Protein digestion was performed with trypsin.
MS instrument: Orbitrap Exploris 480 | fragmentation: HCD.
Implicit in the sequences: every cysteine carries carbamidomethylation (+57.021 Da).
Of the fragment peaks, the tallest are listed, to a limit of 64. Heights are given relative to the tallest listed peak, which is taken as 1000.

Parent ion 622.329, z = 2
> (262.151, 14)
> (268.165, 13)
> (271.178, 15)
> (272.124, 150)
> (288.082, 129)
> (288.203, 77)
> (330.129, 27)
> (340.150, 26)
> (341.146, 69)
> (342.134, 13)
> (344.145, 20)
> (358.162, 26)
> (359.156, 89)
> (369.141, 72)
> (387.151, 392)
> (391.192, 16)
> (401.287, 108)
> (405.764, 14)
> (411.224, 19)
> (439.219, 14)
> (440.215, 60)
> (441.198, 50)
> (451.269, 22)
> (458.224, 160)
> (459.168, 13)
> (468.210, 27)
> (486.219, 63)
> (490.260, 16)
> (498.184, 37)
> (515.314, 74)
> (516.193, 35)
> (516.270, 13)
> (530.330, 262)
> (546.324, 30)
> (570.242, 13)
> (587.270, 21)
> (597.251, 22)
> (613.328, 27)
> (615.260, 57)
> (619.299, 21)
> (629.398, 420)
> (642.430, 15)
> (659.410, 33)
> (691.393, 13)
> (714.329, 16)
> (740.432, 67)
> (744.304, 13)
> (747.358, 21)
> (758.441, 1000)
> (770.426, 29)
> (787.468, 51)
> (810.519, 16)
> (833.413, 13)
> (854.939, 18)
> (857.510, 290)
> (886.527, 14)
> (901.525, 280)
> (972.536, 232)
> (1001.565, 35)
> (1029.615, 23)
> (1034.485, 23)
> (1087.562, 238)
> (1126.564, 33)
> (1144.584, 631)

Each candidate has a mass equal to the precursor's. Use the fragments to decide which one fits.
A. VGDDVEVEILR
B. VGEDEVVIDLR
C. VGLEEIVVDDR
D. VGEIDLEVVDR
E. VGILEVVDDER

It is A, VGDDVEVEILR.

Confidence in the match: 99%
Fragment ions: y2 at 288.20, y3 at 401.29, y4 at 530.33, y5 at 629.40, y6 at 758.44, y7 at 857.51, y8 at 972.54, y9 at 1087.56, y10 at 1144.58, b3 at 272.12, b4 at 387.15, b5 at 486.22, b6 at 615.26, b7 at 714.33, y2-17 at 271.18, y6-18 at 740.43, y10-18 at 1126.56, b4-18 at 369.14, b5-18 at 468.21, b6-18 at 597.25, a4 at 359.16, a5 at 458.22, a6 at 587.27, precursor-18^2 at 613.33, internal-GDD at 288.08, internal-DDV at 330.13, internal-EVE-18 at 340.15, internal-DVE at 344.15, internal-EVE at 358.16, internal-DDVE at 459.17